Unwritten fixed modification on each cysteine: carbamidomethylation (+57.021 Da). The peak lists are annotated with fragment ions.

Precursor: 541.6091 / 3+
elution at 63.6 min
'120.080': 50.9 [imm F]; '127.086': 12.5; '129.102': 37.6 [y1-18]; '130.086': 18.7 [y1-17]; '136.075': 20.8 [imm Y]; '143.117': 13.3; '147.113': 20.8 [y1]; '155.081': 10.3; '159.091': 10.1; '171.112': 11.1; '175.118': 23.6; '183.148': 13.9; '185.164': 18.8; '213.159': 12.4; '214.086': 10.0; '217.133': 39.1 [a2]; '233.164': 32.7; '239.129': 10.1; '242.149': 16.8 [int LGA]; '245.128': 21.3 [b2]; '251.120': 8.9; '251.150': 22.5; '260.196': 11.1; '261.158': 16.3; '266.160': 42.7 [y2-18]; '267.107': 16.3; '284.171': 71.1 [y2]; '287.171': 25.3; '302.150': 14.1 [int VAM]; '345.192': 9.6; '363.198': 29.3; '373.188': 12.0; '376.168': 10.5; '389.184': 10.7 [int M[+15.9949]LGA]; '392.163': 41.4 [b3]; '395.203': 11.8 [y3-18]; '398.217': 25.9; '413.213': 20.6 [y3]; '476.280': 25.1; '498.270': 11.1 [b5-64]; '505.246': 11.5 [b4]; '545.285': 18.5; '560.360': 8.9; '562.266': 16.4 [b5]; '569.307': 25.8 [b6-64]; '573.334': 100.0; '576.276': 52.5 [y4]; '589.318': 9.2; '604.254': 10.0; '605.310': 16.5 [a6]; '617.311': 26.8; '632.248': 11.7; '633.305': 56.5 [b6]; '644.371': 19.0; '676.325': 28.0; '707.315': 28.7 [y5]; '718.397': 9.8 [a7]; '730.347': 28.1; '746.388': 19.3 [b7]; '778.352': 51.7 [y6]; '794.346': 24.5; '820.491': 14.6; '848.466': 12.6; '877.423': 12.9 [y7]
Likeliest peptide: PFM[+15.9949]LGALVAMYEHK
Estimated confidence: firm, 99%
Modifications: oxidation on M3 | Elemental formula: C75H115N17O19S2 | Matched intensity: 52% | Neutral mass: 1621.805 Da

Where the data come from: Taxon: Homo sapiens. Experimental condition: clinical group: histologically normal; time: fetal; material: heart; extract: basic reversed-phase peptide fractionation; method: basic reversed-phase fractionation, LTQ Orbitrap Elite; fraction: 02. Fragmentation mode: HCD.